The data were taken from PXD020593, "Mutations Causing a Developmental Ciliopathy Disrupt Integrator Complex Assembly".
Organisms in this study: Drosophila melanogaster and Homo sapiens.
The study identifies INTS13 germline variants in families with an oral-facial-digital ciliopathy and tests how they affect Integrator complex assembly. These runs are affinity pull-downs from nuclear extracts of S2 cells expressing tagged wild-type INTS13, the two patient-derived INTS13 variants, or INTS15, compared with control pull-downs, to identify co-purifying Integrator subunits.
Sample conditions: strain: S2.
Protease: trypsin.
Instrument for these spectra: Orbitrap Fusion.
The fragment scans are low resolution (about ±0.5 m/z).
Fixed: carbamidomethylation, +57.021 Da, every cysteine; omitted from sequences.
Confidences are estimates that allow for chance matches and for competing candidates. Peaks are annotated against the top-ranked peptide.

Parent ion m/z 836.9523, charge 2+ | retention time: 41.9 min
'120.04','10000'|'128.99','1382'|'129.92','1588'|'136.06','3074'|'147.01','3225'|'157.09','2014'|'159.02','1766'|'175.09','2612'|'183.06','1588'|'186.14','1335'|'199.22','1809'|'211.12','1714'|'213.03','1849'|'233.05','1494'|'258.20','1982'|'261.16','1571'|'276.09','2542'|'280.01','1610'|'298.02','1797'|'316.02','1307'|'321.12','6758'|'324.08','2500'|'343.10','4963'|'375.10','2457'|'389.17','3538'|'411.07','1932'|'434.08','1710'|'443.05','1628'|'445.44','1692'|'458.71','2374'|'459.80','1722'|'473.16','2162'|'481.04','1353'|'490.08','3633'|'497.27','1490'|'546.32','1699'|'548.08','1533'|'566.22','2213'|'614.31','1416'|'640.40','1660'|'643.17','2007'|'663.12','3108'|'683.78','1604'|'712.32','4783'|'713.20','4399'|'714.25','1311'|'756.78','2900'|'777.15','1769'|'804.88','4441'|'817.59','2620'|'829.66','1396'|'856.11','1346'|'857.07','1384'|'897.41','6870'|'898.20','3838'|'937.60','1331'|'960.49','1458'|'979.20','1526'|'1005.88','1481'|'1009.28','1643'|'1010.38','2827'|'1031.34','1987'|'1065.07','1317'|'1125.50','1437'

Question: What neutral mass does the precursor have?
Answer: In daltons, 1671.890, from (m/z − 1.00728) × 2.

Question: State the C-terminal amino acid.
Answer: It is lysine (K).

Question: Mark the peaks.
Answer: 147.01 (y1), 276.09 (y2), 389.17 (y3), 712.32 (y6), 897.41 (y8), 1010.38 (y9), 1125.50 (y10), 321.12 (b2), 434.08 (b3), 548.08 (b4), 663.12 (b5), 128.99 (y1-H2O), 120.04 (imm(F))

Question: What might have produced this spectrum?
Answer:
  (+42.01)-MFLNDIGQPLILEK: high